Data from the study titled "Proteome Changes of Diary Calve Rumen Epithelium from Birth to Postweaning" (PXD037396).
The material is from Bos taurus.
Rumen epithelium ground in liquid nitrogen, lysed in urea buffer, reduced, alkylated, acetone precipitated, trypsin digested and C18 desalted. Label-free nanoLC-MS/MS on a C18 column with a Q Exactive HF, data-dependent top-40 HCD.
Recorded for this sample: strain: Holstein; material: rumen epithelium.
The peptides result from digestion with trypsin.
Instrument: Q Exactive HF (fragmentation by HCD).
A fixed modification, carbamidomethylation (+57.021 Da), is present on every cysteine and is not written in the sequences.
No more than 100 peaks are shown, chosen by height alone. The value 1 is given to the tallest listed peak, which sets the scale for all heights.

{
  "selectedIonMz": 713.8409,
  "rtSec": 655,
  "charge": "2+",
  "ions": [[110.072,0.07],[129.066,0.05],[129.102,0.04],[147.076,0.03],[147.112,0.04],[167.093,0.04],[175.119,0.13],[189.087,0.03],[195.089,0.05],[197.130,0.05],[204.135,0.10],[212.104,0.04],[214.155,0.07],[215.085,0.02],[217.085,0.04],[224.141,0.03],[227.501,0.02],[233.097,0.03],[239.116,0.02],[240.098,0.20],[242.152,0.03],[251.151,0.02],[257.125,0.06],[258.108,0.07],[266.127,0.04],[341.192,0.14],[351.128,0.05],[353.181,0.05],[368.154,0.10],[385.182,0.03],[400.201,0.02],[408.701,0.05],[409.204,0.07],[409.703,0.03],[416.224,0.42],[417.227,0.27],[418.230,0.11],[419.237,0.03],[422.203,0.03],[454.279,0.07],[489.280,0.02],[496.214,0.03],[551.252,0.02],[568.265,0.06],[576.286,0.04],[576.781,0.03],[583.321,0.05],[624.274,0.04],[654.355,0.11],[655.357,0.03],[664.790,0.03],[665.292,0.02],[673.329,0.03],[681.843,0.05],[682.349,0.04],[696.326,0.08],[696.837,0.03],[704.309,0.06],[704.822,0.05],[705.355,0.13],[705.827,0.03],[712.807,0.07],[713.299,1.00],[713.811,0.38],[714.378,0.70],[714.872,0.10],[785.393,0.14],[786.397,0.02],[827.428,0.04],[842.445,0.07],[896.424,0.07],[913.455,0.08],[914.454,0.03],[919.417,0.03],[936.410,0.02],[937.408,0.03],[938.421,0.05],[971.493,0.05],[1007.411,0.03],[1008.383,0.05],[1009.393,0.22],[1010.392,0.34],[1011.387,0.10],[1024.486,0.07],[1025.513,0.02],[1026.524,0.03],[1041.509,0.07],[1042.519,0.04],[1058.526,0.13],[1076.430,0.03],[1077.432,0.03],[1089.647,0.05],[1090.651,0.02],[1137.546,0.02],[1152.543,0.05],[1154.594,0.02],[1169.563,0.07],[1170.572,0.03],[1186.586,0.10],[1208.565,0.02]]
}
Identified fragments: 147.112 [y1 +K]; 204.135 [y2 +G]; 341.192 [y3 +H]; 454.279 [y4 +L]; 583.321 [y5 +E]; 654.355 [y6 +A]; 785.393 [y7 +M]; 913.455 [y8 +Q]; 1041.509 [y9 +Q]; 1169.563 [y10 +Q]; 258.108 [b2 +EQ]; 129.102 [y1-18]; 896.424 [y8-17]; 1024.486 [y9-17]; 1152.543 [y10-17]; 576.286 [y10-18^2+]; 576.781 [y10-17^2+]; 240.098 [b2-18]; 368.154 [b3-18]; 496.214 [b4-18]; 624.274 [b5-18]; 704.822 [precursor-18^2+]; 385.182 [int. QQQ]; 110.072 [imm. H]; 655.357 [y6 isotope]; 786.397 [y7 isotope]; 914.454 [y8 isotope]; 1042.519 [y9 isotope]; 1170.572 [y10 isotope]
First choice: EQQQQMAELHGK (99%)
Theoretical neutral mass: 1425.6671 Da
Precursor mass error: +0.1 ppm
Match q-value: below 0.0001
Order not shown by the fragments: E1-Q2